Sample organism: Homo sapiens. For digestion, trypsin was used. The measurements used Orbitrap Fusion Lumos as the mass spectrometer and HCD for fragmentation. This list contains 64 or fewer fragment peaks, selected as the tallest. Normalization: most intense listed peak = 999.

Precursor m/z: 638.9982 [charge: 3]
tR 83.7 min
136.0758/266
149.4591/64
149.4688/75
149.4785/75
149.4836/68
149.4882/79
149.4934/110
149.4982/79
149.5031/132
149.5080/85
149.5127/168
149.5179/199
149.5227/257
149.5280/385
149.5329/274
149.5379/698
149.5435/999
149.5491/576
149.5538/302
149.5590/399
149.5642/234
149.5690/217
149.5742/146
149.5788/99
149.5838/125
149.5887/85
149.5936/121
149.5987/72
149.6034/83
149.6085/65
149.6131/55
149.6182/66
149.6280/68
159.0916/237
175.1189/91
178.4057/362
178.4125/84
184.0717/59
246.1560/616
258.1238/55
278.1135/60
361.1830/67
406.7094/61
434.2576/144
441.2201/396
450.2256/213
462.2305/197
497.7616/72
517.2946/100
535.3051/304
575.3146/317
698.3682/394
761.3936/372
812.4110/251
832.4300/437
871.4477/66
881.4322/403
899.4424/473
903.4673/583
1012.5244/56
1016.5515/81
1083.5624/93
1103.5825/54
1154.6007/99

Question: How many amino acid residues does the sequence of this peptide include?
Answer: A total of 14 residues.

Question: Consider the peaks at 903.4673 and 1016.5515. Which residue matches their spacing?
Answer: That is a gap of 113.0842, so it matches leucine or isoleucine (L/I) (residue mass 113.0841).

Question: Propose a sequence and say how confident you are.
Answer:
1) [TMTpro]-ETYNSLAAWLTDAR [99%]

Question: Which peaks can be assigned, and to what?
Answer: 136.0758 imm(Y), 159.0916 imm(W), 175.1189 y1+, 246.1560 y2+, 258.1238 int AW, 278.1135 int YN, 361.1830 y3+, 434.2576 b1+, 462.2305 y4+, 517.2946 b2-H2O+, 535.3051 b2+, 575.3146 y5+, 698.3682 b3+, 761.3936 y6+, 812.4110 b4+, 832.4300 y7+, 871.4477 a5+, 881.4322 b5-H2O+, 899.4424 b5+, 903.4673 y8+, 1012.5244 b6+, 1016.5515 y9+, 1083.5624 b7+, 1103.5825 y10+, 1154.6007 b8+

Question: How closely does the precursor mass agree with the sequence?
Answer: The m/z calculates to 639.0009, so the error is -4.2 ppm.

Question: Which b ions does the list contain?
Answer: b1, b2, b3, b4, b5, b6, b7 and b8.